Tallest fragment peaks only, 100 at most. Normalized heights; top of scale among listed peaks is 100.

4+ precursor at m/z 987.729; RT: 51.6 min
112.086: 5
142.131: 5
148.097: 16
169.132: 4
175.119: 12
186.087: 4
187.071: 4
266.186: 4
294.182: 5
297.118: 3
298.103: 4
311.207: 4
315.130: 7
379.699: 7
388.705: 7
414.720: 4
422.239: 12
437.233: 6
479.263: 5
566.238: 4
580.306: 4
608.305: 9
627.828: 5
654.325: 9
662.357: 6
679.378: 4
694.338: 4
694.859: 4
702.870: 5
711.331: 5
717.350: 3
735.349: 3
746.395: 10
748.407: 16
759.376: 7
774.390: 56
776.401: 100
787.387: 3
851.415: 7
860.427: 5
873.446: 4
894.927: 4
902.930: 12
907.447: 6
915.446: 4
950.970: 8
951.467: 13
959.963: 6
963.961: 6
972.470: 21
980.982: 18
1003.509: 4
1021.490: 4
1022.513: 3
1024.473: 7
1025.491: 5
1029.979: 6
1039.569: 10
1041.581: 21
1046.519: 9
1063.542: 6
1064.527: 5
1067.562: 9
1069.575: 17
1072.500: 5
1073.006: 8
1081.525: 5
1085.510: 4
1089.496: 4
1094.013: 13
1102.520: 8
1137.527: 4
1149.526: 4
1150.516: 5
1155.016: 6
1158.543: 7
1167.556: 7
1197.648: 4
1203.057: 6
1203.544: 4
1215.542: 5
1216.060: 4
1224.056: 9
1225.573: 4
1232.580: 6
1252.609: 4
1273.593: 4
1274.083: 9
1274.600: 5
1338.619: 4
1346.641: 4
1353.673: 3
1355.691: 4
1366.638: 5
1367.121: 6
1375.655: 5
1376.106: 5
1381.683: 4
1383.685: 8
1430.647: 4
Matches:
1) [Dimethyl:2H(4)]-RPQYSNPPVQGEVMEGADNQGAGEQGRPVRQNMYR: 0.40
Observed mass: 3946.887 Da
Annotated peaks: Imm-R-NH3 at 112.086, y1+ at 175.119, internal-GAG at 186.087, internal-PPV at 294.182, internal-QGE-H2O at 297.118, internal-QGE at 315.130, internal-PPVQ at 422.239, internal-PPVQG at 479.263, y4-NH3+ at 566.238, internal-PPVQGE at 608.305, y17+++ at 654.325, y11++ at 702.870, y5+ at 711.331, y20+++ at 735.349, y13-NH3++ at 787.387, y15-NH3++ at 851.415, y16-NH3++ at 915.446, y17-NH3++ at 972.470, y17++ at 980.982, y18-NH3++ at 1029.979, y8-NH3+ at 1046.519, y8+ at 1063.542, y20-NH3++ at 1094.013, y20++ at 1102.520, y21-NH3++ at 1158.543, y22-NH3++ at 1224.056, y22++ at 1232.580, y23-NH3++ at 1273.593, y24++ at 1346.641, y25-NH3++ at 1366.638, y26-NH3++ at 1430.647

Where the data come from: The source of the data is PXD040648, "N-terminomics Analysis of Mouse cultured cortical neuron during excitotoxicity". The analysed material came from Mus musculus. Recorded for this sample: strain: C57BL/6; material: primary cortical neurons (embryonic, 7 days in vitro); medium: neurobasal medium with B27; extract: N-terminal peptide enrichment (TAILS); fraction: fraction 2. Digestion protease: trypsin. Acquisition: HCD on LTQ Orbitrap.